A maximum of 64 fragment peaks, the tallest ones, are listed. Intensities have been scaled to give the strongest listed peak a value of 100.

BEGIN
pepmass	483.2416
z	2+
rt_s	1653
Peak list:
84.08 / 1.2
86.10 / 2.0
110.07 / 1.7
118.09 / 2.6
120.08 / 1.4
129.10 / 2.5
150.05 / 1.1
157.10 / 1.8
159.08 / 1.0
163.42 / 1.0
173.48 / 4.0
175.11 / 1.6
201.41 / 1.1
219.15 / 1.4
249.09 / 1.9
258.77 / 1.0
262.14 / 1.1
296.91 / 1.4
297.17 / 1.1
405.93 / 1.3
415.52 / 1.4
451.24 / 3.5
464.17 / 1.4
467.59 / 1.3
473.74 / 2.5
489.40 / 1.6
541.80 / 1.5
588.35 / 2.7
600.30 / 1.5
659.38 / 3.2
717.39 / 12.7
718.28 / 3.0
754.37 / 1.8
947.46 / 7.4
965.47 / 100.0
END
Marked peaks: 118.09 y1, 175.11 y2, 262.14 y3, 588.35 y6, 717.39 y7, 249.09 b2, 157.10 y2-H2O, 451.24 precursor-CH4SO(2+), 965.47 precursor, 86.10 immonium L/I
Top hit: TM(+15.99)ERIGSGV
Probability correct: 90%
Modifications: oxidation on M2
Monoisotopic mass: 964.4648 Da
Share of listed intensity explained: 73%
Backbone bonds with an ion: 5 of 8
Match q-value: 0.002
Order not fixed by the main ion series: T1-M2, R4-G6

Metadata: The sample was taken from Homo sapiens. Digestion enzyme: none used. Data were collected on Orbitrap Fusion.